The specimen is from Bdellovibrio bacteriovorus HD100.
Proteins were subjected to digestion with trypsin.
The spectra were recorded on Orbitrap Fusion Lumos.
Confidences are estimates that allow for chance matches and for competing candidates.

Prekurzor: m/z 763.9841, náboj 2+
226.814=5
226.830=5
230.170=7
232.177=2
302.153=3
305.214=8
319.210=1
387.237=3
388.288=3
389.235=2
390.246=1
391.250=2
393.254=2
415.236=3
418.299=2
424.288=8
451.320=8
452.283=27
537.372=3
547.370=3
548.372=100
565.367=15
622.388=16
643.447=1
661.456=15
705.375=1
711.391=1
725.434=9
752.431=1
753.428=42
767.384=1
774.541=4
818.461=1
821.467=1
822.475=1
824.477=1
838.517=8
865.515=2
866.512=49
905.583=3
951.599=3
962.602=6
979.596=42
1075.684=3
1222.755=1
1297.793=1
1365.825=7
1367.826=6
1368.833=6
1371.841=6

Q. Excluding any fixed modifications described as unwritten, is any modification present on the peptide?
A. Yes, modified as follows: a TMTpro tag on the N-terminus and a TMTpro tag on K8.

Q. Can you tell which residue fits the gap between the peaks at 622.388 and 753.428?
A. Gap: 131.040 | Match: methionine (M) | Residue mass: 131.040

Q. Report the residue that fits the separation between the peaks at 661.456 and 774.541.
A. The distance between the peaks is 113.085, which fits the residue mass of leucine or isoleucine (L/I), 113.084.

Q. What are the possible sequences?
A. [+304.2071]-FLGMIIPK[+304.2071] (very strong)

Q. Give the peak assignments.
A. 302.153 (int(LGM)), 305.214 (tag ion), 415.236 (int(LGMI)), 424.288 (a1), 451.320 (y1), 452.283 (b1), 537.372 (a2), 548.372 (y2), 565.367 (b2), 622.388 (b3), 643.447 (y3-H2O), 661.456 (y3), 725.434 (a4), 753.428 (b4), 774.541 (y4), 838.517 (a5), 866.512 (b5), 905.583 (y5), 951.599 (a6), 962.602 (y6), 979.596 (b6), 1075.684 (y7)

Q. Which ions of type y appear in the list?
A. y1, y2, y3, y4, y5, y6 and y7.

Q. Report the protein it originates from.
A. Acyl-coenzyme A dehydrogenase (Bd2174, Q6ML47), residues 175 to 182.

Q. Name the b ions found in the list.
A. b1, b2, b3, b4, b5 and b6.

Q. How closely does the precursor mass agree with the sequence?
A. The m/z calculates to 763.9848, so the error is -1.0 ppm.